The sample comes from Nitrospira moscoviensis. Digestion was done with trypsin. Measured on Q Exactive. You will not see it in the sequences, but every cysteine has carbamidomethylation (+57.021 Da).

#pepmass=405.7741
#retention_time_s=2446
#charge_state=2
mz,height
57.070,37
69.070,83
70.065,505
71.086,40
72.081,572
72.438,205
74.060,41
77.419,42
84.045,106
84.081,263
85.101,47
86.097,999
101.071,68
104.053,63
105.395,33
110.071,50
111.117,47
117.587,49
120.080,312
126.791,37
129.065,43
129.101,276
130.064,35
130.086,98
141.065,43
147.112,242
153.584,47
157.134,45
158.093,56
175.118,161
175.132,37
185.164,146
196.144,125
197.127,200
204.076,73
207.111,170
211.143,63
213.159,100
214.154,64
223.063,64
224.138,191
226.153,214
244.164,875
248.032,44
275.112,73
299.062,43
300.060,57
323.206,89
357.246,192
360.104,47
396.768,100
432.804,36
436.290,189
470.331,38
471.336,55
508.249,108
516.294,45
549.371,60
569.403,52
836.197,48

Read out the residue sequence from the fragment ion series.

The uncharged mass of the precursor at m/z 405.7741 (2+) is 809.534 Da.

With water plus a proton (19.018) as the starting point, the y ladder from the C-terminus reads:
y1 147.112: +128.094 = K
y2 244.164: +97.052 = P
y3 357.246: +113.082 = L/I
y4 470.331: +113.085 = L/I
y5 569.403: +99.072 = V
What remains between the final y ion and the whole peptide (MH+)? 241.14 = possibly L/I + Q (order not shown)

Combined: [241.14]VLLPK. These steps give only the mass of each gap. L = Leu or Ile.

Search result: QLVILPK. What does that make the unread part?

Gap 241.14 -> QL (241.143)
Total: 809.537 Da calculated, 809.534 Da from the precursor.

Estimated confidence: 99%
Marked peaks: 70.065 (imm P), 72.081 (imm V), 84.045 (imm Q-NH3), 84.081 (imm K-NH3), 86.097 (imm L/I), 101.071 (a_1), 129.101 (y_1-H2O), 130.086 (y_1-NH3), 147.112 (y_1), 185.164 (int LV-CO), 211.143 (int LP), 213.159 (int LV), 214.154 (a_2), 224.138 (b_2-H2O), 226.153 (y_2-H2O), 244.164 (y_2), 323.206 (b_3-H2O), 357.246 (y_3), 396.768 (precursor-H2O++), 436.290 (b_4-H2O), 470.331 (y_4), 549.371 (b_5-H2O), 569.403 (y_5)